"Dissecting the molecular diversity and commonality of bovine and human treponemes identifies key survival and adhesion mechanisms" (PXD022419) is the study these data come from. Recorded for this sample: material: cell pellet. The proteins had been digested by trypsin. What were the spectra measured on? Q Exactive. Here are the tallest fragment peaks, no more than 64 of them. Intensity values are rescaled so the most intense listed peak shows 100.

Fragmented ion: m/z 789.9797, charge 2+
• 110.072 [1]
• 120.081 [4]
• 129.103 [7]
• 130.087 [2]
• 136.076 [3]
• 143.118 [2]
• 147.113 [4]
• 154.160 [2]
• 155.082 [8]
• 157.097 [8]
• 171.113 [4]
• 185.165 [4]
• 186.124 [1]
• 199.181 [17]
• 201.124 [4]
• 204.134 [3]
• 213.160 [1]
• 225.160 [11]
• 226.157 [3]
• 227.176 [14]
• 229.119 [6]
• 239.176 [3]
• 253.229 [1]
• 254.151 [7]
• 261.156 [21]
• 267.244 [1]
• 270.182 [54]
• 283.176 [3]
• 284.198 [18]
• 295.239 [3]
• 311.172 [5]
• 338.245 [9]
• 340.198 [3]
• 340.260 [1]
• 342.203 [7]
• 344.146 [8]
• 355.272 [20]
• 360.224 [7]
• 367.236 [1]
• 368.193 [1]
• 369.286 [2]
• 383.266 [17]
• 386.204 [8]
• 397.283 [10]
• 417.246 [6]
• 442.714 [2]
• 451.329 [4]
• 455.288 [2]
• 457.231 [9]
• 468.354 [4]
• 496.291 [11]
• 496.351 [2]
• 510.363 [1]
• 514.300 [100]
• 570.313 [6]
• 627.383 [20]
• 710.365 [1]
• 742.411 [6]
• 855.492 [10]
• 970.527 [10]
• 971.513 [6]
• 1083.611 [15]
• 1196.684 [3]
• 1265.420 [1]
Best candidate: VGLILLDLDLPGVGGK
Certainty: secure
Formula: C73H127N17O21
Calculated mass: 1577.9392 Da
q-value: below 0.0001
Neutral mass: 1577.945 Da
Interpreted peaks:
129.10 a2
130.09 y1-NH3
143.12 internal-GL-CO
147.11 y1
155.08 internal-PG
157.10 b2
171.11 internal-GL
186.12 y2-H2O
199.18 internal-LI-CO
201.12 internal-LD-CO
204.13 y2
227.18 internal-LI
229.12 internal-LD
254.15 internal-PGV
261.16 y3
270.18 b3
284.20 internal-GLI
311.17 internal-PGVG
340.26 internal-LIL
342.20 internal-LLD
344.15 internal-DLD
355.27 a4
360.22 y4
367.24 internal-LPGV
368.19 internal-PGVGG
383.27 b4
397.28 internal-GLIL
417.25 y5
455.29 internal-ILLD
457.23 internal-LDLD
468.35 a5
496.35 b5
514.30 y6
627.38 y7
742.41 y8
855.49 y9
970.53 y10
1083.61 y11
1196.68 y12